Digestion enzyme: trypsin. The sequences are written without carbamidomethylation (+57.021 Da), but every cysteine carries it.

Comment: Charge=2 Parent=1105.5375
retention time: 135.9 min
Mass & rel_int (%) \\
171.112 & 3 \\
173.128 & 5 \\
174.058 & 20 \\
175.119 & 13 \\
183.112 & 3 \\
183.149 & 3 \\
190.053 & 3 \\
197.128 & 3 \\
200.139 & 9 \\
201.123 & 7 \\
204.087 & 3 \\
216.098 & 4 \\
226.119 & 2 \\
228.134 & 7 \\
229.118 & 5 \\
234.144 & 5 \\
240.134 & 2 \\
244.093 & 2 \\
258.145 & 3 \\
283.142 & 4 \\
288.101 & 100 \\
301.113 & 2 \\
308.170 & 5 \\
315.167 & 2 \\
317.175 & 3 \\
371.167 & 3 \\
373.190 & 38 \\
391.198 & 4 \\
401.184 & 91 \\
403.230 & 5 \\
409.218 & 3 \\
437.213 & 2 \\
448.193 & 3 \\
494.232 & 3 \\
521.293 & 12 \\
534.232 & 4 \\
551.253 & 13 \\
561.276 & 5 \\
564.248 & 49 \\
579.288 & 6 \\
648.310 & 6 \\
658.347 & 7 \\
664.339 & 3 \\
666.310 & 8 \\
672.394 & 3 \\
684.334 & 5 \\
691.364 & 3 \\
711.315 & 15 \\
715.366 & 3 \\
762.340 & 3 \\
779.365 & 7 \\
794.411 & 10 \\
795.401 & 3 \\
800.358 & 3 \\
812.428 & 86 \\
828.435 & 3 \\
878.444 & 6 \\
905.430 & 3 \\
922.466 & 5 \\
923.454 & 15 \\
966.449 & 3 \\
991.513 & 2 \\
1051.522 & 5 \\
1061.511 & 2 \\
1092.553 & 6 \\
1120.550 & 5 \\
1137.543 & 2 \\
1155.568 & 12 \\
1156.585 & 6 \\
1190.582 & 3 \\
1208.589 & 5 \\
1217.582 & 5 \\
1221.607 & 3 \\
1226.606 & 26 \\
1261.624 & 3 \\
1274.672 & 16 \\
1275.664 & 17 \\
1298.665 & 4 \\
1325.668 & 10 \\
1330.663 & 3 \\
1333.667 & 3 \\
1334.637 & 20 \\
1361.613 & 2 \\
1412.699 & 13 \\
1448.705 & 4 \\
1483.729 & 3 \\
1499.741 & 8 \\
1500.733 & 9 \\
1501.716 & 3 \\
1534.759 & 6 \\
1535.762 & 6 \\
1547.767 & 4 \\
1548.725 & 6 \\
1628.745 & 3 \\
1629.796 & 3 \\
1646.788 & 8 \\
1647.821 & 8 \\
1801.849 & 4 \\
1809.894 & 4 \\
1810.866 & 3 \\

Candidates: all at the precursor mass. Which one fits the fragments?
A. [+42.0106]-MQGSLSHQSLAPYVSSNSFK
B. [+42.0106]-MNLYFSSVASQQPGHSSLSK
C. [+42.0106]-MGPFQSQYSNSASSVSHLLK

Option B.

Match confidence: fairly confident, 90%
Fragment matches:
288.101 → b2
401.184 → b3
812.428 → y8
564.248 → b4
373.190 → a3
1226.606 → y12
174.058 → b1
923.454 → y9-NH3
711.315 → b5
1412.699 → y14
1155.568 → y11
521.293 → y5
794.411 → y8-H2O
1325.668 → y13
200.139 → internal-NL-CO
1500.733 → y15 isotope
1499.741 → y15
1646.788 → y16
658.347 → y6
228.134 → internal-NL
201.123 → internal-SL
579.288 → internal-PGHSSL
922.466 → y9-H2O
1051.522 → y10-NH3
234.144 → y2
173.128 → internal-SL-CO
1208.589 → y12-H2O
391.198 → internal-NLY
283.142 → internal-QPG
1809.894 → y17
216.098 → internal-SQ
905.430 → y17++
795.401 → y8-NH3
966.449 → b8-H2O
1629.796 → y16-NH3
715.366 → y7
183.112 → internal-SL-H2O
258.145 → internal-SVA
1137.543 → y11-H2O
240.134 → internal-SVA-H2O
226.119 → internal-QP
Another precursor seems to contribute: LGEHNIDVLEGNEQFINAAK/2 at m/z 1106.05, with b2 171.112, y4 403.230, b4 437.213, b5 551.253, b6 664.339, b7 779.365, b9 991.513, y12 1333.667, y14 1547.767, b14 1548.725